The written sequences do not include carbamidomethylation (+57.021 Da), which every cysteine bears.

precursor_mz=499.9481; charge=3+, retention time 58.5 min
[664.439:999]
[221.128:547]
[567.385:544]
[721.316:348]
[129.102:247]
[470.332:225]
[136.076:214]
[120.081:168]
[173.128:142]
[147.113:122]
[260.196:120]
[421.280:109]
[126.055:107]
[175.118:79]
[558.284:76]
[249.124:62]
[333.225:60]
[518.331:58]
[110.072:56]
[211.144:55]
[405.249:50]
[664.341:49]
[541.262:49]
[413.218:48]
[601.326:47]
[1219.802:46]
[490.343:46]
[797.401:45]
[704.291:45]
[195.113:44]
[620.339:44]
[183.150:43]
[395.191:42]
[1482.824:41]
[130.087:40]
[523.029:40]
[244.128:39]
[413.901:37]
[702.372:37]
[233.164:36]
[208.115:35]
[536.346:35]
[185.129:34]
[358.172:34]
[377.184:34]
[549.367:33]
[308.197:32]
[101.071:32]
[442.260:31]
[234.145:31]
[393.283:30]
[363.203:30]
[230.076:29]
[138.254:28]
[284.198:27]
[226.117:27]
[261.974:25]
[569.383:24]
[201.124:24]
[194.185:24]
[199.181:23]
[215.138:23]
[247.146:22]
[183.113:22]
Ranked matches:
  TFDKDNIPPPIIK	near certain, 99%
Mods: none
Monoisotopic mass: 1496.8239 Da
Intensity explained: 68%
Bonds covered: 7 of 12
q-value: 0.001
Protein's organism: Drosophila melanogaster
Measured neutral mass: 1496.822 Da
Residues the ladder does not order: T1-F2, D3-N6, P10-I11
Marked peaks:
[664.439:999] <y6>
[221.128:547] <a2>
[567.385:544] <y5>
[721.316:348] <b6>
[129.102:247] <y1-H2O>
[470.332:225] <y4>
[136.076:214] <unknown>
[120.081:168] <immonium F>
[173.128:142] <unknown>
[147.113:122] <y1>
[260.196:120] <y2>
[421.280:109] <internal PPII>
[126.055:107] <unknown>
[175.118:79] <unknown>
[558.284:76] <unknown>
[249.124:62] <b2>
[333.225:60] <unknown>
[518.331:58] <internal PPPII>
[110.072:56] <unknown>
[211.144:55] <internal IP>
[405.249:50] <internal IPPP>
[664.341:49] <unknown>
[541.262:49] <unknown>
[413.218:48] <unknown>
[601.326:47] <unknown>
[1219.802:46] <unknown>
[490.343:46] <unknown>
[797.401:45] <unknown>
[704.291:45] <b6-NH3>
[195.113:44] <internal PP>
[620.339:44] <unknown>
[183.150:43] <internal IP-CO>
[395.191:42] <unknown>
[1482.824:41] <unknown>
[130.087:40] <y1-NH3>
[523.029:40] <unknown>
[244.128:39] <internal DK>
[413.901:37] <unknown>
[702.372:37] <unknown>
[233.164:36] <unknown>
[208.115:35] <unknown>
[536.346:35] <unknown>
[185.129:34] <unknown>
[358.172:34] <internal KDN>
[377.184:34] <unknown>
[549.367:33] <unknown>
[308.197:32] <internal IPP>
[101.071:32] <unknown>
[442.260:31] <unknown>
[234.145:31] <unknown>
[393.283:30] <unknown>
[363.203:30] <unknown>
[230.076:29] <internal DN>
[138.254:28] <unknown>
[284.198:27] <y5²⁺>
[226.117:27] <unknown>
[261.974:25] <unknown>
[569.383:24] <unknown>
[201.124:24] <unknown>
[194.185:24] <unknown>
[199.181:23] <unknown>
[215.138:23] <unknown>
[247.146:22] <unknown>
[183.113:22] <unknown>

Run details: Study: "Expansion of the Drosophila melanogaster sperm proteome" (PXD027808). Sampled organism(s): Drosophila melanogaster. Conditions of this sample: strain: w1118; material: sperm from seminal vesicles; time: 7 days old; medium: cornmeal medium. Protease for the digest: trypsin. Recorded on Q Exactive.